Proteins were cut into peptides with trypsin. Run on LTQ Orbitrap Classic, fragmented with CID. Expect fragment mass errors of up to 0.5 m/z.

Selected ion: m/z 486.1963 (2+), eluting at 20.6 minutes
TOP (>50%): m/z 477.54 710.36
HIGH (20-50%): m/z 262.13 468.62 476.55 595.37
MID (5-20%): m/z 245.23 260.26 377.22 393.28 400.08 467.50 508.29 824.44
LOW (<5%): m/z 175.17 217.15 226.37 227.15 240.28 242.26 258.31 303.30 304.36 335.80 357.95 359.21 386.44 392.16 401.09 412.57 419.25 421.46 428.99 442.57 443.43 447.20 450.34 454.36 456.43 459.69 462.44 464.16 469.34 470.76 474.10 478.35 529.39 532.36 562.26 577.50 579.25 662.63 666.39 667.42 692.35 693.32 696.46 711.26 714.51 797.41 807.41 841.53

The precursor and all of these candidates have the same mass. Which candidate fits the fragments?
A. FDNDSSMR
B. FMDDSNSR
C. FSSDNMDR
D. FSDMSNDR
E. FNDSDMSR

E (FNDSDMSR). Tally of matched b and y ions: 10 for A, 7 for B, 5 for C, 4 for D and 12 for E.

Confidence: very high, 99%
Peak annotations: y1 175.17, y2 or b2 262.13, b3 377.22, y3 393.28, b4-NH3 447.20, b4 464.16, parent-H2O(2+) 477.54, y4 508.29, b5-NH3 562.26, b5 579.25, y5 595.37, y6 710.36, y6+i 711.26, y7-NH3 807.41, y7 824.44